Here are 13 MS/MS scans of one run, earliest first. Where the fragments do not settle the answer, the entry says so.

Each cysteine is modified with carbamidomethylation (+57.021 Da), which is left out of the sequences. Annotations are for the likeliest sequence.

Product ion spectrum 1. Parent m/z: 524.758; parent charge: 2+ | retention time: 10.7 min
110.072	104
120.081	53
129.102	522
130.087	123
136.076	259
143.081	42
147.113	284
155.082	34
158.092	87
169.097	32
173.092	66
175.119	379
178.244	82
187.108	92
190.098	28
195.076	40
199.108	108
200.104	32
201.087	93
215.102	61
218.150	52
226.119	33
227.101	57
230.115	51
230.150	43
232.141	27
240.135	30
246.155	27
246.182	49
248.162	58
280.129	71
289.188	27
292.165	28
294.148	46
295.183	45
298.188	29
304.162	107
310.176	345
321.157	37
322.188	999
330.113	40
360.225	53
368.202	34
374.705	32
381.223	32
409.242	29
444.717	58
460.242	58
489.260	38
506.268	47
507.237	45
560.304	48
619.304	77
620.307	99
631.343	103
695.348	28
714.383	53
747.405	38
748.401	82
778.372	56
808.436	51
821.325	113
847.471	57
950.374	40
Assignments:
y1-H2O	129.102
y1-NH3	130.087
b2	143.081
y1	147.113
y2	218.150
y3	289.188
y4	360.225
y9-H2O 2+	444.717
y5	489.260
y6	560.304
y7	631.343
y8-CH4SO	714.383
y8	778.372
Call: AAQM[+15.9949]AAEAAAK, probability 90%
Elemental formula: C42H73N13O16S

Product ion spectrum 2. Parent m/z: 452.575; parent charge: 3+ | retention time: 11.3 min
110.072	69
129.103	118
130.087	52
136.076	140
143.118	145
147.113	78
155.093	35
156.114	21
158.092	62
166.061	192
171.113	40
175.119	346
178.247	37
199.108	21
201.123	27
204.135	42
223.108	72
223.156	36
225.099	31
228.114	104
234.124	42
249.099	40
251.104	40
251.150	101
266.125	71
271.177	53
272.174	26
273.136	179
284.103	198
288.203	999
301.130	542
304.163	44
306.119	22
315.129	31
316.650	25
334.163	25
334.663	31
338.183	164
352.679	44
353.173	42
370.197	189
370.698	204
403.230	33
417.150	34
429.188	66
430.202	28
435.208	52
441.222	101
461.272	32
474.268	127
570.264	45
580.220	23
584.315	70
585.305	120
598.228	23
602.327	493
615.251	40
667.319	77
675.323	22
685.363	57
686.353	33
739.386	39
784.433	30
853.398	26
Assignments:
imm H	110.072
y1-H2O	129.103
y1-NH3	130.087
a2	143.118
y1	147.113
b2	171.113
y4	461.272
y6	685.363
y7	784.433
Call: AVTGNQVSHSNIK with an M+1 precursor, probability 80%; alternatively something unlisted, probability 20%

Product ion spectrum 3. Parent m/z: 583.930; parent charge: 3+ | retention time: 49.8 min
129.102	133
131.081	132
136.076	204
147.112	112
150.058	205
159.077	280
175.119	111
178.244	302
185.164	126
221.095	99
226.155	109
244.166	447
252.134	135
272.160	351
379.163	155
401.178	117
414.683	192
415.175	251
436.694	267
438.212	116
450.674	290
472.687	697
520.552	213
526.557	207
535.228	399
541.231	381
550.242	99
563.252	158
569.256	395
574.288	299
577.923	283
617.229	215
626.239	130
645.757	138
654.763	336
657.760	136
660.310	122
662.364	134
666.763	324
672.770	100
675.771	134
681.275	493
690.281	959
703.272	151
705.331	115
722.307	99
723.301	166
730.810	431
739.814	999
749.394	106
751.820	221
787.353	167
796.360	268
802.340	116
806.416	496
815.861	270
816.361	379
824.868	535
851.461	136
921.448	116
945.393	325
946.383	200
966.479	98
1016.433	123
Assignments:
y1-H2O	129.102
a2	131.081
imm Y	136.076
y1	147.112
b2	159.077
a3	244.166
b3	272.160
precursor-H2O 3+	577.923
y11-H2O 2+	645.757
y11 2+	654.763
y12-H2O 2+	681.275
y12 2+	690.281
y13-H2O 2+	730.810
y13 2+	739.814
y6	749.394
y14-H2O 2+	787.353
y14 2+	796.360
b15 2+	802.340
y7	806.416
y15-H2O 2+	815.861
y15-NH3 2+	816.361
y15 2+	824.868
y8	921.448
Call: TGLVAGYEDGSFRPDK with a calcium ion in place of two protons (+37.947 Da) (unlocalised), probability 80%; alternatively TGLVAGYEDGSFRDPK plus a calcium ion in place of two protons (+37.947 Da), site not determined, probability 5%
These differ by one swap of neighbours.

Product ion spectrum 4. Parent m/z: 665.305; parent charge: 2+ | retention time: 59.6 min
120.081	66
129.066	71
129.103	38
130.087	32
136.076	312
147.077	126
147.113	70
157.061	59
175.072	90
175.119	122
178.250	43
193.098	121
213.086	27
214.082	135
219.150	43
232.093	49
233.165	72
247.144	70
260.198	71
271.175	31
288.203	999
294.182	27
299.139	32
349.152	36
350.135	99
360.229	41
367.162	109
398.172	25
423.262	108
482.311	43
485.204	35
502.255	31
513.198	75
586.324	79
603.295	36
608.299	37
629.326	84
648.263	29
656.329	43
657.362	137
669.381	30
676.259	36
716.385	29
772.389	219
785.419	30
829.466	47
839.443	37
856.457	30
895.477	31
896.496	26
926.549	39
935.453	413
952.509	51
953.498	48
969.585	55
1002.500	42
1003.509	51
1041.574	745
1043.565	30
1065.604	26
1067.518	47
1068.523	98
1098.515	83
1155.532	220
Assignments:
y1-H2O	129.103
y1-NH3	130.087
imm Y	136.076
a2	147.077
y1	147.113
b2-H2O	157.061
b2	175.072
b3-H2O	214.082
b3	232.093
y2	260.198
internal YDA	350.135
internal AYY	398.172
y3	423.262
internal YYDA	513.198
y4	586.324
y5	657.362
y6	772.389
y7	935.453
y8	1098.515
y9	1155.532
Call: SSGYYDAYYLK, probability 99%
Elemental formula: C63H84N12O20

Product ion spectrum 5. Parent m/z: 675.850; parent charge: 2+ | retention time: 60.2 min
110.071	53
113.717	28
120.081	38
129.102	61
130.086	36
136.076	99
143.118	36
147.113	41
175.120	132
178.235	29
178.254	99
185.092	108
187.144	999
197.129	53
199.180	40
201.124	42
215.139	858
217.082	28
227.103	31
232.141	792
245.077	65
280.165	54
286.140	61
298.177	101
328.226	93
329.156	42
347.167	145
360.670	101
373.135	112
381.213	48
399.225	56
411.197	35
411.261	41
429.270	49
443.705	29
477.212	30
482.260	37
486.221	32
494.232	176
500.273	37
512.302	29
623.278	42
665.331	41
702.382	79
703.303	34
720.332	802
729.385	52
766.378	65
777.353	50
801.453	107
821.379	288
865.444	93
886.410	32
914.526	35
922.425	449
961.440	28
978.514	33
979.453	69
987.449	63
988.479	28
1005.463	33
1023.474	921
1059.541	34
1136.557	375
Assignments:
imm F	120.081
y1	175.120
a2	187.144
b2-H2O	197.129
b2	215.139
internal PE	227.103
y2	232.141
b3	328.226
y3-H2O	329.156
y3	347.167
y6 2+	360.670
y7 2+	411.197
b4-H2O	411.261
b4	429.270
y4-NH3	477.212
y4	494.232
y5	623.278
y6-NH3	703.303
y6	720.332
y7	821.379
y8	922.425
y9-H2O	1005.463
y9	1023.474
y10	1136.557
Call: TLITTTPEFN[+0.9840]GR, probability 99%
Elemental formula: C59H95N15O21

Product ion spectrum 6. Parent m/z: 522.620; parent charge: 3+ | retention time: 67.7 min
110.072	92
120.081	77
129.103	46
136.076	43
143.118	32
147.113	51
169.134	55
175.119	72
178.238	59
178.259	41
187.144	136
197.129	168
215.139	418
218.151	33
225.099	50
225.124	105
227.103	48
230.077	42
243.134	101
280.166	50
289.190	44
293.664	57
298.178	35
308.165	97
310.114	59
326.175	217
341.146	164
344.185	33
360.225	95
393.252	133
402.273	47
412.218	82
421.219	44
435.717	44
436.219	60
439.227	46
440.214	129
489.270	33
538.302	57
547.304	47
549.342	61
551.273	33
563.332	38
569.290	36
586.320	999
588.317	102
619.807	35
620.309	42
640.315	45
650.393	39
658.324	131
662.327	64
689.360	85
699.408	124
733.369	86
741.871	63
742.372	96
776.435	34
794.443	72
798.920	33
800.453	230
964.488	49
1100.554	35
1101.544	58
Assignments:
imm F	120.081
y1-H2O	129.103
y1	147.113
y2	218.151
y3	289.190
y4	402.273
y5	549.342
b7-H2O	640.315
y6	650.393
b7	658.324
y8-H2O	776.435
y8	794.443
Call: APIM[+15.9949]TGALGSTFIAAK with an M+1 precursor, probability 90%
Elemental formula: C70H117N17O21S

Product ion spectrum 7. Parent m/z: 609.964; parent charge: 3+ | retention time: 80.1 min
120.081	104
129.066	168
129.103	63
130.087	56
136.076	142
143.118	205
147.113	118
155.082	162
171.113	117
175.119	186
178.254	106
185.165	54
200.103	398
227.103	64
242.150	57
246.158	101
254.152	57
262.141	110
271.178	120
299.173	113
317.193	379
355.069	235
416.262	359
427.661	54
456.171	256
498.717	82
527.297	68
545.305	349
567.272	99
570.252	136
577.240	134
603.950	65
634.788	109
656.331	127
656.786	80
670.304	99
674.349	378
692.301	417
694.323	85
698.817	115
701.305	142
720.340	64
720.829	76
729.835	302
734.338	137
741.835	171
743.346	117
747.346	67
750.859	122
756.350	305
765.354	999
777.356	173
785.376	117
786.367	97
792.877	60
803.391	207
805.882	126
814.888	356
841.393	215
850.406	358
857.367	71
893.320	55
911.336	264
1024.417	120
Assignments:
b2	129.066
y1-H2O	129.103
y1-NH3	130.087
y1	147.113
b3	200.103
internal AAV	242.150
y2	262.141
a4	271.178
b4	299.173
precursor-H2O 3+	603.950
y13 2+	694.323
y14-H2O 2+	720.829
y14 2+	729.835
y15-H2O 2+	756.350
y15 2+	765.354
y16-H2O 2+	805.882
y16 2+	814.888
y17-H2O 2+	841.393
y17 2+	850.406
Call: GAAVAAASTILSESEAVDK and a potassium ion in place of a proton (+37.956 Da), position not fixed by the fragments, probability 30%; alternatively something unlisted, probability 70%

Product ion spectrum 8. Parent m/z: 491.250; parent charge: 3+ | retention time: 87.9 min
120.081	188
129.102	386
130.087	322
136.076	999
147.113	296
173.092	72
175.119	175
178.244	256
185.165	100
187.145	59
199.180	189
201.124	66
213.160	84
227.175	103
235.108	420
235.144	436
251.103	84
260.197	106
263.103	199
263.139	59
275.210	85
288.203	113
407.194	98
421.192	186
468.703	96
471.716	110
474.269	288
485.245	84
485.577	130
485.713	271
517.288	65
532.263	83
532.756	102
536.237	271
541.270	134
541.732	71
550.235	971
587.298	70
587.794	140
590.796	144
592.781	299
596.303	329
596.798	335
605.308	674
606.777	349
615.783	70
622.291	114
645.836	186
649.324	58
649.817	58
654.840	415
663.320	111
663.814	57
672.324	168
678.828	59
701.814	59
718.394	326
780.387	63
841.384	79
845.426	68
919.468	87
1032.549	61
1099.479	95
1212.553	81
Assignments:
y1-H2O	129.102
y1-NH3	130.087
imm Y	136.076
y1	147.113
y3 2+	187.145
internal LL-CO	199.180
internal LL	227.175
a2	235.144
y2	260.197
b2	263.139
precursor-H2O 3+	485.245
precursor-NH3 3+	485.577
y9-NH3 2+	532.756
y9 2+	541.270
y10-H2O 2+	596.303
y10-NH3 2+	596.798
y10 2+	605.308
y11-H2O 2+	645.836
y11 2+	654.840
b7	841.384
b10	1212.553
Call: YVQLGLEEELLK plus a calcium ion in place of two protons (+37.947 Da), site not determined, probability 90%

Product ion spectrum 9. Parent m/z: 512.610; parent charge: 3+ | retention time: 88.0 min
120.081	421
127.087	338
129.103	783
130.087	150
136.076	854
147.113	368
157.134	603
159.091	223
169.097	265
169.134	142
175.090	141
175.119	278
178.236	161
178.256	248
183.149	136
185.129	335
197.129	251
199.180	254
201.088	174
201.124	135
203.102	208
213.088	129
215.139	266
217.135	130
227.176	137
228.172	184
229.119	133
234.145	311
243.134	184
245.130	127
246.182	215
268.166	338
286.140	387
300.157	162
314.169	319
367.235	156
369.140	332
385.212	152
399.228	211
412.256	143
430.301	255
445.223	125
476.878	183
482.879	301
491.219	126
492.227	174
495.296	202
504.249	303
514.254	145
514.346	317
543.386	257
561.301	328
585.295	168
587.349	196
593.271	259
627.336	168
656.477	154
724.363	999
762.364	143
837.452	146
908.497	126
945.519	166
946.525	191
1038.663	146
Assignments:
y1-H2O	129.103
y1-NH3	130.087
imm Y	136.076
y1	147.113
a2	157.134
b2	185.129
y2	234.145
b3	314.169
internal IAEA	385.212
y5	561.301
b6	627.336
y6	724.363
y7	837.452
Call: AIEIAEAIYNNVSK with an M+1 precursor, probability 99%
Elemental formula: C68H111N17O23

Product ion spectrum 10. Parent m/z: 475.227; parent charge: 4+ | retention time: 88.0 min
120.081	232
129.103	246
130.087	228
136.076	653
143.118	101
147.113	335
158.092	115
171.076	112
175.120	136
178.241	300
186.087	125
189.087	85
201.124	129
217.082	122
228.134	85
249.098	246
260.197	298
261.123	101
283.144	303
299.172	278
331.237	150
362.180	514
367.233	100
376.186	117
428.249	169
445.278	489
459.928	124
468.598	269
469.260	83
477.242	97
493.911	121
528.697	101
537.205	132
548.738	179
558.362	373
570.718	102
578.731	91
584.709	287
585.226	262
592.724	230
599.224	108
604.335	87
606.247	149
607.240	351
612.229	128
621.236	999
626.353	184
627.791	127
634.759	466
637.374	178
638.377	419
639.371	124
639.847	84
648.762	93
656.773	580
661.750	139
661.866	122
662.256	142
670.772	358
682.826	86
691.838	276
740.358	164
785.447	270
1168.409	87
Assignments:
imm F	120.081
y1-H2O	129.103
y1-NH3	130.087
y1	147.113
a2	189.087
b2	217.082
y2	260.197
internal INA	299.172
y3	331.237
y4-NH3	428.249
y4	445.278
y5	558.362
y12-H2O 2+	682.826
y12 2+	691.838
y13 2+	740.358
Call: TDTTPPEFEQGVINAIK with a calcium ion in place of two protons (+37.947 Da); the site is not settled, probability 90%

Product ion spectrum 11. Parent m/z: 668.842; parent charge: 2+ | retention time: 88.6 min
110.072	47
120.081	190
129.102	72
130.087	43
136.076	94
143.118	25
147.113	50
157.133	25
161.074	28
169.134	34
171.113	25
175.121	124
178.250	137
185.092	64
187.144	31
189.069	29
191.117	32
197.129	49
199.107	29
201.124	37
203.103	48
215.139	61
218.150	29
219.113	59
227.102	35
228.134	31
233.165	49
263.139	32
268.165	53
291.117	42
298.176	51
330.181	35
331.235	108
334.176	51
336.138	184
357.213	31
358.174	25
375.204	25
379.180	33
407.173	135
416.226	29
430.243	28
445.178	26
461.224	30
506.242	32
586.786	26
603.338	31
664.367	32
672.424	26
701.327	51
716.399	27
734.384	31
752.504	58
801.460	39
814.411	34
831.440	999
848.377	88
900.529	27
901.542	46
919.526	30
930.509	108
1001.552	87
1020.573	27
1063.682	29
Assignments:
imm F	120.081
internal AV-CO	143.118
a2	161.074
internal VP-CO	169.134
internal AV	171.113
y1	175.121
b2	189.069
internal FA-CO	191.117
internal VP	197.129
internal FA	219.113
internal AVP	268.165
b3	336.138
a4	379.180
b4	407.173
y7 2+	416.226
internal PMSE	445.178
b5	506.242
y5	603.338
y6	734.384
y7-NH3	814.411
y7	831.440
y8	930.509
y9	1001.552
Call: GMFAVPMSEIVR, probability 99%
Elemental formula: C59H97N15O16S2

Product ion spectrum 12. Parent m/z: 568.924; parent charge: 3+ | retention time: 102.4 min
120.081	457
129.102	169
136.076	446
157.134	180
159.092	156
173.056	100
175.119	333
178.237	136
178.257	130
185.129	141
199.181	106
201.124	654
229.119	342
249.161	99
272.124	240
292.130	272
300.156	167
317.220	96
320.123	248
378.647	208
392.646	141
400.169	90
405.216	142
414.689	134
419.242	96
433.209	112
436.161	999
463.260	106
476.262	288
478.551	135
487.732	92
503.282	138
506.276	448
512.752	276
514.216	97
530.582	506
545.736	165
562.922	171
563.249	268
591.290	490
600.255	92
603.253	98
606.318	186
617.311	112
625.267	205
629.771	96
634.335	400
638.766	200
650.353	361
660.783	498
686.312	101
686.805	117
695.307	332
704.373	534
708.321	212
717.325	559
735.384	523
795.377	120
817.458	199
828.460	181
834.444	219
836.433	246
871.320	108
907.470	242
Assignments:
imm F	120.081
b2	173.056
y1	175.119
b3	272.124
y3	419.242
y12 3+	478.551
y4	506.276
y14 3+	530.582
precursor-H2O 3+	562.922
precursor-NH3 3+	563.249
y5-NH3	617.311
y10 2+	625.267
y5	634.335
y11 2+	660.783
y12-H2O 2+	708.321
y12 2+	717.325
y6	735.384
y14 2+	795.377
y7	834.444
b8	871.320
Call: DGVIADFDVTQSMLR and a calcium ion in place of two protons (+37.947 Da), position not fixed by the fragments, probability 90%

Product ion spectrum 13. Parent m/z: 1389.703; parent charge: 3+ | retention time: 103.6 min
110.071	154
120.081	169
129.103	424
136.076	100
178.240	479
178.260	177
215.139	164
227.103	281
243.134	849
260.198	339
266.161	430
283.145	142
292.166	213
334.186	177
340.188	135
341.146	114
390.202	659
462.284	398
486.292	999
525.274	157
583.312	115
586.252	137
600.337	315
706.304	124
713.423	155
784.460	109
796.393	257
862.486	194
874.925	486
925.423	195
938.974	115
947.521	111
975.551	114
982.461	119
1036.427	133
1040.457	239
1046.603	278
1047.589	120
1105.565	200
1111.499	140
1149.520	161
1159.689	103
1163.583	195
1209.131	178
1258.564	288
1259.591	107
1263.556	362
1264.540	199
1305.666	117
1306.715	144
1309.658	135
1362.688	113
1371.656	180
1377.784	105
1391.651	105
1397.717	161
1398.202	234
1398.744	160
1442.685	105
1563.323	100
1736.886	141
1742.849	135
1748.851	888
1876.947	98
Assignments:
imm H	110.071
imm F	120.081
y1-H2O	129.103
imm Y	136.076
a2	215.139
internal PE	227.103
b2	243.134
y2	260.198
internal HK	266.161
internal YK	292.166
internal PVH	334.186
internal PEI	340.188
internal NPE	341.146
b3	390.202
internal PVHK	462.284
y4	486.292
y5-NH3	583.312
internal PPFED	586.252
y5	600.337
y6	713.423
y7	784.460
b6	796.393
y15 2+	874.925
b7	925.423
y16 2+	938.974
y8	947.521
b8	1040.457
y19 2+	1105.565
b9	1111.499
y10	1163.583
b21 2+	1209.131
b10	1258.564
y23 2+	1305.666
b11	1371.656
y25 2+	1397.717
b12	1442.685
y28 2+	1563.323
y31 2+	1742.849
y15	1748.851
y16	1876.947
Call: IEFYKDEDAFIALGETLPVHKPPFEDSEYALNPEIK with an M+2 precursor, probability 99%
Elemental formula: C194H286N42O60

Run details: Origin (species): Moorella thermoacetica ATCC 39073. Sample details: strain: ATCC 39073. Enzyme: trypsin. Peptides were fragmented with HCD and the spectra were recorded on Orbitrap Fusion Lumos.